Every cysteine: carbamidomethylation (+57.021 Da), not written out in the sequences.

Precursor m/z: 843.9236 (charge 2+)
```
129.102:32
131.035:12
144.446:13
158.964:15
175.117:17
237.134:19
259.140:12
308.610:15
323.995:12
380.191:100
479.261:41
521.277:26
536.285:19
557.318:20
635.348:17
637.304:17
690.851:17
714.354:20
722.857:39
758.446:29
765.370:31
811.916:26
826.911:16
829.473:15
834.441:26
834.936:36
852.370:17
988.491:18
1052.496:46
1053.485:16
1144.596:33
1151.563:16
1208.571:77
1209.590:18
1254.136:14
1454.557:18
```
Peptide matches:
1) LEHVGVSLTDDLM[+15.9949]NK (confident)
Mods: oxidation on M13
Chemical formula: C71H119N19O26S
Mass error: +1.9 ppm
Matched intensity: 69%
Bonds covered: 7 of 14
Explained peaks:
129.102  y1-H2O
237.134  internal-HV
380.191  b3
479.261  b4
521.277  y4
536.285  b5
635.348  b6
690.851  y13-CH4SO^2
714.354  y13-NH3^2
722.857  y13^2
811.916  prec-CH4SO^2
834.936  prec-H2O^2
852.370  y7
988.491  y9-CH4SO
1052.496  y9
1053.485  y9 isotope
1144.596  y11-CH4SO
1151.563  y10
1208.571  y11
1209.590  y11 isotope

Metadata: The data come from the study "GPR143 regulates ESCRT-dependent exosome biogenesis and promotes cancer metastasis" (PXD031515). Organism(s): Homo sapiens. Which instrument? Q Exactive.